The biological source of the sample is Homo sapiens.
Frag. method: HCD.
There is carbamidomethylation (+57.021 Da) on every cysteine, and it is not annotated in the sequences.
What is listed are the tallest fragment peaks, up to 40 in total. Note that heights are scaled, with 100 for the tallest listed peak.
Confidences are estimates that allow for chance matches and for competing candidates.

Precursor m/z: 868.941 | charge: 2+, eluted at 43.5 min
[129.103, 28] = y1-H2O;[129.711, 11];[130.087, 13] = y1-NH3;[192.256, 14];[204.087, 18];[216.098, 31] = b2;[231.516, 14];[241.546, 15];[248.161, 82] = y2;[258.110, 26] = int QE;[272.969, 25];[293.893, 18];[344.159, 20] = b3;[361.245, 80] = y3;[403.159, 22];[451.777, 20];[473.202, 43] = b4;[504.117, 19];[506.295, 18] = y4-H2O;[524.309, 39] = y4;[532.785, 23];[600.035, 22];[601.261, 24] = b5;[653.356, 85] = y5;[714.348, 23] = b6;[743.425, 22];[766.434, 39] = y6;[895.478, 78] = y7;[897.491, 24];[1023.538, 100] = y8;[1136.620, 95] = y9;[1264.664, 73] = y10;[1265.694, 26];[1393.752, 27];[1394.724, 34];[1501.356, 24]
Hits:
1. TNQEQLQEIEYLTK - very high
Theoretical neutral mass: 1735.8628 Da
Share of listed intensity explained: 70%
Cleavages seen: 11 of 13
Observed mass: 1735.867 Da
Residues whose order the peaks leave open: T1-N2, T13-K14